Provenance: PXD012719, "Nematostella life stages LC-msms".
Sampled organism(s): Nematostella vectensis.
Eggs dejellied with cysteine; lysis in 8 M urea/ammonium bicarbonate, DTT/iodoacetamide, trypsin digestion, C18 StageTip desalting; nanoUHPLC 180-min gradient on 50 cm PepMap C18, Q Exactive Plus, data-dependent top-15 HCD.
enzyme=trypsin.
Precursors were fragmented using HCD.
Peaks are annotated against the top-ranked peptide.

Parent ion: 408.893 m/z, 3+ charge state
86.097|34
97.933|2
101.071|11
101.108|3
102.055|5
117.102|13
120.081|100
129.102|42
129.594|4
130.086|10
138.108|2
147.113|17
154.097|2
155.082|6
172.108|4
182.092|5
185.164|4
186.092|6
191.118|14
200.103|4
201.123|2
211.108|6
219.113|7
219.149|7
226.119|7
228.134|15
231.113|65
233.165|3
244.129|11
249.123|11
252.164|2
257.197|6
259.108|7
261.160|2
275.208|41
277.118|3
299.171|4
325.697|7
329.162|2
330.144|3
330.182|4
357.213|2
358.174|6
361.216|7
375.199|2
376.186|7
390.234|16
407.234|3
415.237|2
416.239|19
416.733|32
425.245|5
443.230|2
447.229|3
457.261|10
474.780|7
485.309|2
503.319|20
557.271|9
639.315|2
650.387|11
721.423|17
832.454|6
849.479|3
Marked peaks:
y1 147.113
y2 275.208
y2^2+ 138.108
y3 390.234
y4 503.319
y4^2+ 252.164
y5 650.387
y5^2+ 325.697
y6 721.423
y6^2+ 361.216
y7 849.479
y7^2+ 425.245
y8^2+ 474.780
b2 277.118
b3 376.186
y1-18 129.102
y1-17 130.086
y2-18 257.197
y2-17^2+ 129.594
y4-18 485.309
y7-17 832.454
y7-18^2+ 416.239
y7-17^2+ 416.733
b2-18 259.108
b3-18 358.174
b5-18 557.271
a1 102.055
a2 249.123
int(QA-28) 172.108
int(AF-28) 191.118
int(QA) 200.103
int(AF) 219.113
int(VQ) 228.134
int(FL-28) 233.165
int(DK) 244.129
int(FL) 261.160
int(VQA) 299.171
int(LDK) 357.213
imm(L/I) 86.097
imm(Q) 101.071
imm(K) 101.108
imm(F) 120.081
Suggested sequence: EFVQAFLDKK (99%)
Monoisotopic mass: 1223.6550 Da; Explained intensity: 77%; Bond coverage: 8 of 9; Organism: Nematostella vectensis; Neutral mass: 1223.657 Da; Residues the ladder does not order: E1-F2